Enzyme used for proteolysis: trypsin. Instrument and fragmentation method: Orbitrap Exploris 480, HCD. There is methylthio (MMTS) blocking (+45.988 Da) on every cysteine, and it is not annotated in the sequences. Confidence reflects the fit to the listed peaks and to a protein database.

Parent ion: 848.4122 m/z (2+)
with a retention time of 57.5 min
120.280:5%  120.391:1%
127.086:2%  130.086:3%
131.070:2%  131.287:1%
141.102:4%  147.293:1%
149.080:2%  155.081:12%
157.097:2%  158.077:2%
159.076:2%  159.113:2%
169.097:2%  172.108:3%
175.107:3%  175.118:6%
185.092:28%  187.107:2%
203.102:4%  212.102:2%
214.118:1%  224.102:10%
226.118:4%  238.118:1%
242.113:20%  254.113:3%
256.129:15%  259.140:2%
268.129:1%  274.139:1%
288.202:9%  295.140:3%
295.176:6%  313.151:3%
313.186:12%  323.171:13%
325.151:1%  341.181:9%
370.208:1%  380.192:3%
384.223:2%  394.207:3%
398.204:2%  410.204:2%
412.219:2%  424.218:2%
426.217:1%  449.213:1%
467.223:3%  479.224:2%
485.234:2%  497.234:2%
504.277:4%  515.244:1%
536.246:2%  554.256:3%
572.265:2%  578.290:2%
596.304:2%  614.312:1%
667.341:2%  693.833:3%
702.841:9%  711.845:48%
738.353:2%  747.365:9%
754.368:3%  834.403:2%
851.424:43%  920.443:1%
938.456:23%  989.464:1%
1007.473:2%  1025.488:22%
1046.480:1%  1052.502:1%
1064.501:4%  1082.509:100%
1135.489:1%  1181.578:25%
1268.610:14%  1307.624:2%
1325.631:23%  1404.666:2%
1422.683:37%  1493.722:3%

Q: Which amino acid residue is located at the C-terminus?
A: Residue: arginine (R).

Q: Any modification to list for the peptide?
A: None to report.

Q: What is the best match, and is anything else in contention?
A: TTAPGSVGSSPSYSELR, probability 99%

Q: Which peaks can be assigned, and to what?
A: 175.118 [y1] | 288.202 [y2] | 504.277 [y4] | 667.341 [y5] | 754.368 [y6] | 851.424 [y7] | 938.456 [y8] | 1025.488 [y9] | 1082.509 [y10] | 1181.578 [y11] | 1268.610 [y12] | 1325.631 [y13] | 1422.683 [y14] | 711.845 [y14++] | 1493.722 [y15] | 747.365 [y15++] | 203.102 [b2] | 274.139 [b3] | 515.244 [b6] | 614.312 [b7] | 834.403 [y7-NH3] | 920.443 [y8-H2O] | 1007.473 [y9-H2O] | 1064.501 [y10-H2O] | 1307.624 [y13-H2O] | 1404.666 [y14-H2O] | 702.841 [y14-H2O++] | 738.353 [y15-H2O++] | 185.092 [b2-H2O] | 256.129 [b3-H2O] | 410.204 [b5-H2O] | 497.234 [b6-H2O] | 596.304 [b7-H2O] | 175.107 [a2] | 127.086 [int PG-CO] | 141.102 [int AP-CO] | 155.081 [int PG] | 157.097 [int VG] | 159.113 [int SV-CO] | 169.097 [int AP] | 187.107 [int SV] | 224.102 [int PGS-H2O] | 226.118 [int APG] | 242.113 [int PGS] | 313.151 [int APGS] | 341.181 [int PGSV] | 398.204 [int PGSVG] | 485.234 [int PGSVGS]

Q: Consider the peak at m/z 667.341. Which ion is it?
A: mz=667.341; ion=y5; description=the last 5 residues (YSELR), charge 1+

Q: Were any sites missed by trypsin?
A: There are none.